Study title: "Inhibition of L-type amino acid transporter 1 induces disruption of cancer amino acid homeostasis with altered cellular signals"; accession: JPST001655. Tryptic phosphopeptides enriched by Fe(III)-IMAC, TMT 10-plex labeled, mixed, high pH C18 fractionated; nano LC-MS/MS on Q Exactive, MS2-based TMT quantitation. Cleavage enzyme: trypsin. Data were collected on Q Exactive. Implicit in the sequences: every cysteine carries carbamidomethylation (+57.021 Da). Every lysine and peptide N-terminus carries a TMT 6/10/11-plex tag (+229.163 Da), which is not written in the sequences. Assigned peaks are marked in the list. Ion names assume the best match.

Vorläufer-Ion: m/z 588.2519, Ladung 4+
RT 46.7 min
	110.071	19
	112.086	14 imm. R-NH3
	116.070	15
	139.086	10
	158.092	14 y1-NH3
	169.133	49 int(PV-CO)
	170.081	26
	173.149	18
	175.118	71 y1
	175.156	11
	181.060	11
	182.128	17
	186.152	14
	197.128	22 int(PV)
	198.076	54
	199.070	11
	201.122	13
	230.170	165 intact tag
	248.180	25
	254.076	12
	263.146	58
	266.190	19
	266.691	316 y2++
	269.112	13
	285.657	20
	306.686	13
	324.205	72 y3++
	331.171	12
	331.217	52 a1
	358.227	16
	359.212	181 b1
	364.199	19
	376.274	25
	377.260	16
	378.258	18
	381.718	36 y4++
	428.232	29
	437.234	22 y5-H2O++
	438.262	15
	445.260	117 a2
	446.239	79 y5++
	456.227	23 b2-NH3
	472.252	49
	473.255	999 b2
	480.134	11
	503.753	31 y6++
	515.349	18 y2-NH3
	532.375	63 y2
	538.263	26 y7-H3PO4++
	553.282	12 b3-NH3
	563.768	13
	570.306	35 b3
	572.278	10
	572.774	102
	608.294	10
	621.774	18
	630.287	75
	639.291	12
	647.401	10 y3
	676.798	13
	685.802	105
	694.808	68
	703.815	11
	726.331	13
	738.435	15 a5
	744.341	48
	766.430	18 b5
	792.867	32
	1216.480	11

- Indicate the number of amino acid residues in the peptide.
  Length: 15 residues.

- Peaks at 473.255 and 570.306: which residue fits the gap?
  Measured gap 97.051 versus residue mass 97.053: a match to proline (P).

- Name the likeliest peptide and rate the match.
  * ENPPVEDS[Phospho]S[Phospho]DEDDKR | 99%

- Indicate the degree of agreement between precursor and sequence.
  The m/z should be 588.2527 in theory, so the error is -1.3 ppm.

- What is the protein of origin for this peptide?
  Dolichyl-diphosphooligosaccharide--protein glycosyltransferase subunit STT3B (STT3B, Q8TCJ2), residues 491 to 505.

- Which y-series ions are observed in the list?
  y1, y2, y3, y4, y5 and y6.

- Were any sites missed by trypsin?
  Yes: after K14 (1 in all).